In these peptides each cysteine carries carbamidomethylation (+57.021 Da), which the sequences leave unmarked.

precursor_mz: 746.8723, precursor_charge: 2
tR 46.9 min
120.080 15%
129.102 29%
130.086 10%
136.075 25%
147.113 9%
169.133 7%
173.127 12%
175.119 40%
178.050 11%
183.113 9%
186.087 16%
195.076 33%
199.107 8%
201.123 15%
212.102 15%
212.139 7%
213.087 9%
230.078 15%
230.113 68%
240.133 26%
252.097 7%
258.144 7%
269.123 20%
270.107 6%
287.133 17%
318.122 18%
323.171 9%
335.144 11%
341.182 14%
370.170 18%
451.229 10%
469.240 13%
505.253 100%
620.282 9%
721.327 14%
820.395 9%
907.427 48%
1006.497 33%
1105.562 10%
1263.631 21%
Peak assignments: {"505.253": "y4+", "230.113": "b2+", "907.427": "y8+", "175.119": "y1+", "1006.497": "y9+", "240.133": "GTV-H2O internal", "1263.631": "y12+", "269.123": "b3-H2O+", "370.170": "b4-H2O+", "318.122": "y2-NH3+", "287.133": "b3+", "186.087": "QG internal", "212.102": "b2-H2O+", "201.123": "TV internal", "721.327": "y6+", "469.240": "b5-H2O+", "173.127": "TV-CO internal", "1105.562": "y10+", "213.087": "b2-NH3+", "620.282": "y5+", "820.395": "y7+", "183.113": "TV-H2O internal", "258.144": "GTV internal", "270.107": "b3-NH3+"}
Best hit: TQGTVVSVTDGICR (almost certain)
Elemental formula: C60H105N19O23S; Calculated monoisotopic mass: 1491.7351 Da; Mass error: -3.4 ppm; Matched intensity: 71%; Backbone bonds with an ion: 10 of 13; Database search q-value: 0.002; Source protein: ATP synthase subunit alpha (atpA, A0A6A7RV46); Location: 27-40; Order taken from the database: T1-Q2, G11-C13

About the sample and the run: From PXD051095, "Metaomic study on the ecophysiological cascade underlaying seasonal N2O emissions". Experimental condition: organism: wastewater treatment plant microbial community; extract: total protein, tryptic peptides. Protease: trypsin. Instrument: Q Exactive Plus, HCD.